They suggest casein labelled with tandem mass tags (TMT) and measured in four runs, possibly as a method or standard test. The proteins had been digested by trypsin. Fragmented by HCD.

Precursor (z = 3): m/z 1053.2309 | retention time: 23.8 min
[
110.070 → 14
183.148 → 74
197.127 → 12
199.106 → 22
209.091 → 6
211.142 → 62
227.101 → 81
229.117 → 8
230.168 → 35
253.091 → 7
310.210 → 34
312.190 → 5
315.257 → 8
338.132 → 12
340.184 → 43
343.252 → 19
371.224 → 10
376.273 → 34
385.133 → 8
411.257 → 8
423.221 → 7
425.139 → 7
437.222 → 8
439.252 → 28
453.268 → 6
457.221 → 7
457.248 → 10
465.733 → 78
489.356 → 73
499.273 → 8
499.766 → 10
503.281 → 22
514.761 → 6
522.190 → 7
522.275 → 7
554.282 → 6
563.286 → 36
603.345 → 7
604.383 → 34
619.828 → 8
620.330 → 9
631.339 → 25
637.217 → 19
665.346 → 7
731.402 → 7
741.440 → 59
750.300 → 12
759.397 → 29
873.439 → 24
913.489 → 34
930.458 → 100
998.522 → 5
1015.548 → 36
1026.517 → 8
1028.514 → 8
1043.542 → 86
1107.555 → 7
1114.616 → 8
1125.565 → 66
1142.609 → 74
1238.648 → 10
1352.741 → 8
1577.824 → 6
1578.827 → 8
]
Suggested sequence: [+229.1629]-IC[+57.0215]QQNGIVPIVEPEILPDGDHDLK[+229.1629]
Match confidence: 0.99
Molecular formula: C134[13C]8H231N33[15N]2O43S; Calculated mass: 3156.6895 Da; Precursor error: -5.9 ppm; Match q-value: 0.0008; Measured neutral mass: 3156.671 Da; Termini: one end was not made by the enzyme; Order not shown by the fragments: P9-I10, V11-E12, P13-I15, G19-D20
Peaks accounted for: imm. H at 110.070, internal PI-CO at 183.148, internal VP at 197.127, internal EP-CO at 199.106, internal EP-H2O at 209.091, internal PI at 211.142, internal EP at 227.101, internal VE at 229.117, tag ion at 230.168, internal DH at 253.091, internal IVP at 310.210, a1 at 315.257, internal PEI at 340.184, b1 at 343.252, y4^2 at 371.224, y1 at 376.273, internal PDGD at 385.133, internal DGDH at 425.139, internal PIVE at 439.252, internal PEIL at 453.268, y6^2 at 457.248, y2 at 489.356, b2 at 503.281, y7^2 at 514.761, internal PDGDH at 522.190, y8-H2O^2 at 554.282, y8^2 at 563.286, a3 at 603.345, y3 at 604.383, y9^2 at 619.828, y9^2 isotope at 620.330, b3 at 631.339, internal PDGDHD at 637.217, internal PIVEPE at 665.346, a4 at 731.402, y4 at 741.440, b4 at 759.397, b5 at 873.439, y6 at 913.489, b6 at 930.458, a7 at 1015.548, b7-NH3 at 1026.517, y7 at 1028.514, b7 at 1043.542, y8-H2O at 1107.555, y18^2 at 1114.616, y8 at 1125.565, b8 at 1142.609, y9 at 1238.648, b10 at 1352.741, y12 at 1577.824, y12 isotope at 1578.827